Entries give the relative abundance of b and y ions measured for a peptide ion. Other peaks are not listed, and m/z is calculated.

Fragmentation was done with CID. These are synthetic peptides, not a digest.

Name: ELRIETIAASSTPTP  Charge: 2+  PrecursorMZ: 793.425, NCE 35
314.171=22 (y3)
399.235=1 (b3)
415.219=5 (y4)
463.769=3 (b8++)
499.287=5 (b9++)
502.251=2 (y5)
512.319=6 (b4)
542.803=4 (b10++)
589.283=11 (y6)
636.843=2 (b12++)
641.362=9 (b5)
660.320=12 (y7)
672.362=2 (y13++)
685.370=28 (b13++)
728.904=2 (y14++)
731.357=26 (y8)
735.894=100 (b14++)
742.409=5 (b6)
844.441=3 (y9)
855.493=47 (b7)
926.531=22 (b8)
945.489=3 (y10)
997.568=39 (b9)
1074.531=5 (y11)
1084.600=17 (b10)
1171.632=12 (b11)
1187.615=1 (y12)
1272.679=73 (b12)
1369.732=4 (b13)
1470.780=4 (b14)

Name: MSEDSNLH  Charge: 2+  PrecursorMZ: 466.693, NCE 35
156.077=8 (y1)
219.080=38 (b2)
269.161=7 (y2)
293.135=4 (y5++)
348.122=13 (b3)
357.656=5 (y6++)
383.204=9 (y3)
401.172=9 (y7++)
470.236=2 (y4)
550.181=2 (b5)
585.263=48 (y5)
664.224=1 (b6)
714.305=100 (y6)
777.308=3 (b7)
801.337=96 (y7)

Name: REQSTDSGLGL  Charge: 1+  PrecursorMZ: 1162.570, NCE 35
501.242=2 (b4)
602.289=2 (b5)
717.316=100 (b6)
804.348=2 (b7)
861.370=2 (b8)
974.454=3 (b9)
1031.475=11 (b10)

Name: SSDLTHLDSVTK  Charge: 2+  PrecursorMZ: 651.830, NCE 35
248.160=16 (y2)
290.098=22 (b3)
347.229=3 (y3)
377.690=3 (b7++)
400.219=14 (y7++)
403.182=10 (b4)
434.261=57 (y4)
435.204=12 (b8++)
450.743=11 (y8++)
478.720=3 (b9++)
504.230=10 (b5)
507.285=56 (y9++)
528.254=3 (b10++)
549.288=47 (y5)
564.798=44 (y10++)
608.314=31 (y11++)
641.289=27 (b6)
662.372=45 (y6)
754.373=20 (b7)
799.431=100 (y7)
869.400=49 (b8)
900.479=87 (y8)
956.432=7 (b9)
1013.563=15 (y9)
1055.500=21 (b10)
1128.589=10 (y10)
1156.548=21 (b11)

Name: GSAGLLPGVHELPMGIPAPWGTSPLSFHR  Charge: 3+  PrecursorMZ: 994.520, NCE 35
386.203=2 (b5)
459.246=2 (y3)
499.287=3 (b6)
546.278=3 (y4)
594.301=2 (y10++)
614.838=2 (b13++)
642.828=39 (y11++)
678.346=2 (y12++)
680.358=2 (b14++)
708.869=9 (b15++)
726.873=44 (y13++)
752.430=3 (b9)
756.415=13 (y6)
765.411=7 (b16++)
783.415=3 (y14++)
811.926=4 (y15++)
813.937=3 (b17++)
843.447=9 (y7)
849.456=5 (b18++)
877.446=2 (y16++)
889.489=3 (b10)
897.982=2 (b19++)
925.972=10 (y17++)
944.495=4 (y8)
982.514=5 (y18++)
1001.516=8 (y9)
1018.532=3 (b11)
1019.533=2 (b21++)
1047.036=3 (y19++)
1070.056=2 (b22++)
1113.572=3 (b23++)
1115.565=12 (y20++)
1131.616=9 (b12)
1162.099=2 (b24++)
1165.099=2 (y21++)
1187.596=4 (y10)
1193.610=7 (y22++)
1218.641=3 (b25++)
1242.136=100 (y23++)
1262.157=2 (b26++)
1284.648=20 (y11)
1298.678=17 (y24++)
1335.691=3 (b27++)
1355.686=5 (y12)
1359.709=3 (b14)
1404.221=4 (b28++)
1416.730=2 (b15)
1452.738=24 (y13)
1529.814=33 (b16)
1622.844=1 (y15)
1697.904=8 (b18)

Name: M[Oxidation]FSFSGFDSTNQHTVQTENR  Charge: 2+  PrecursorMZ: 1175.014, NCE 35
382.143=1 (b3)
418.204=5 (y3)
519.252=23 (y4)
529.212=2 (b4)
613.797=3 (y10++)
616.244=5 (b5)
647.311=48 (y5)
673.265=4 (b6)
707.837=5 (y12++)
746.379=38 (y6)
765.351=1 (y13++)
802.328=7 (b14++)
820.333=5 (b7)
838.885=3 (y14++)
847.427=60 (y7)
867.396=9 (y15++)
910.912=15 (y16++)
915.891=4 (b16++)
935.360=21 (b8)
966.415=8 (b17++)
984.486=77 (y8)
1022.392=5 (b9)
1027.962=33 (y18++)
1030.936=1 (b18++)
1087.958=3 (b19++)
1101.496=9 (y19++)
1112.544=31 (y9)
1123.440=3 (b10)
1226.587=19 (y10)
1237.483=5 (b11)
1327.635=17 (y11)
1365.542=8 (b12)
1414.667=100 (y12)
1502.600=20 (b13)
1529.694=25 (y13)
1603.648=13 (b14)
1676.762=5 (y14)
1702.717=23 (b15)
1733.784=10 (y15)
1820.816=8 (y16)
1830.775=10 (b16)
1931.823=2 (b17)
1967.884=2 (y17)

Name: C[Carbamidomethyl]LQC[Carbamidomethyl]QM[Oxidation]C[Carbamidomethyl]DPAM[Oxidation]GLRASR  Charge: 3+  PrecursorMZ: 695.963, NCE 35
245.148=2 (y4++)
274.122=9 (b2)
330.201=4 (y6++)
402.181=13 (b3)
403.719=3 (y7++)
439.237=1 (y8++)
487.764=80 (y9++)
489.289=1 (y4)
545.277=13 (y10++)
562.211=9 (b4)
625.292=19 (y11++)
659.395=3 (y6)
690.270=4 (b5)
762.839=23 (y13++)
837.305=2 (b6)
842.855=83 (y14++)
906.884=100 (y15++)
912.870=1 (b15++)
956.386=1 (b16++)
963.426=4 (y16++)
974.520=11 (y9)
997.336=1 (b7)
1112.363=15 (b8)

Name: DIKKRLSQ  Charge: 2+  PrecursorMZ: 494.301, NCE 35
147.076=2 (y1)
234.108=3 (y2)
316.198=3 (y5++)
377.750=3 (b6++)
380.245=50 (y6++)
421.266=7 (b7++)
436.787=84 (y7++)
485.308=100 (b4)
503.294=14 (y4)
631.389=34 (y5)
754.493=5 (b6)
759.484=7 (y6)
841.525=6 (b7)